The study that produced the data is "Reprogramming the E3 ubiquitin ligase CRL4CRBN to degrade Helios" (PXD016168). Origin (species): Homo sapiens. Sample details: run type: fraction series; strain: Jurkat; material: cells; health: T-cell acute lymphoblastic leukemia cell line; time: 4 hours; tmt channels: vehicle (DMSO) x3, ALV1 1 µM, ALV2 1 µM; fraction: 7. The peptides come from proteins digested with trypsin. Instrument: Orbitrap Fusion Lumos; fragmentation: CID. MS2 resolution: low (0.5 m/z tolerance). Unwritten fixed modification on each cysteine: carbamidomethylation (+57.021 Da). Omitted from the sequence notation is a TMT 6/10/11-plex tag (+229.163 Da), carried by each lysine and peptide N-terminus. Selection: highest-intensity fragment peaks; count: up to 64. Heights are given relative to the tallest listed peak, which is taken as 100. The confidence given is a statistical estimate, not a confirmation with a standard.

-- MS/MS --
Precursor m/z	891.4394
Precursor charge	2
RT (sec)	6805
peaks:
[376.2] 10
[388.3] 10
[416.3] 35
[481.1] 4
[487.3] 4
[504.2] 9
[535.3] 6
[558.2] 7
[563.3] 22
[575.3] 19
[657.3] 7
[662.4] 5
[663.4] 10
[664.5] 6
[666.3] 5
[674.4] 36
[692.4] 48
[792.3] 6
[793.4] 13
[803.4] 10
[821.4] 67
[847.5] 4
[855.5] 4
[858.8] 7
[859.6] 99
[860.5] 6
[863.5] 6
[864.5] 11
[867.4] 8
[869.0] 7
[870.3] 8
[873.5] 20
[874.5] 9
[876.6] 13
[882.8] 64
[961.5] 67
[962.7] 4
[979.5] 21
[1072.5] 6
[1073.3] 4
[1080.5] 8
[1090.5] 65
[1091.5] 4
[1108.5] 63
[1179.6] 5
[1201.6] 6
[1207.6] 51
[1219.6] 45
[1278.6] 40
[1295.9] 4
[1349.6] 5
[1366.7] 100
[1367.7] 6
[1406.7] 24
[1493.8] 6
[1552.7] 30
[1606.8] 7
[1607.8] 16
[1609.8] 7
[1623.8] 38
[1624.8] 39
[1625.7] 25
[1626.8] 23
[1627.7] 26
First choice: WFEEASEVAQSNR
How sure: confident
PTMs: only the fixed ones
Theoretical neutral mass: 1780.8583 Da
Intensity explained: 68%
Organism: Homo sapiens
Residues the ladder does not order: A5-S6
Assigned peaks:
y3: 376.2
a1: 388.3
b1: 416.3
y4-NH3: 487.3
y4: 504.2
a2: 535.3
y5-NH3: 558.2
b2: 563.3
y5: 575.3
y6: 674.4
b3: 692.4
a4: 793.4
y7 or b4-H2O: 803.4
b4: 821.4
a5: 864.5
p-H2O^2+: 882.8
y9: 961.5
y9 isotope: 962.7
b6: 979.5
y10-H2O: 1072.5
y10-H2O isotope: 1073.3
a7: 1080.5
y10: 1090.5
y10 isotope: 1091.5
b7: 1108.5
a8: 1179.6
y11-H2O: 1201.6
b8: 1207.6
y11: 1219.6
b9: 1278.6
y12-NH3: 1349.6
y12: 1366.7
y12 isotope: 1367.7
b10: 1406.7
b11: 1493.8
b12: 1607.8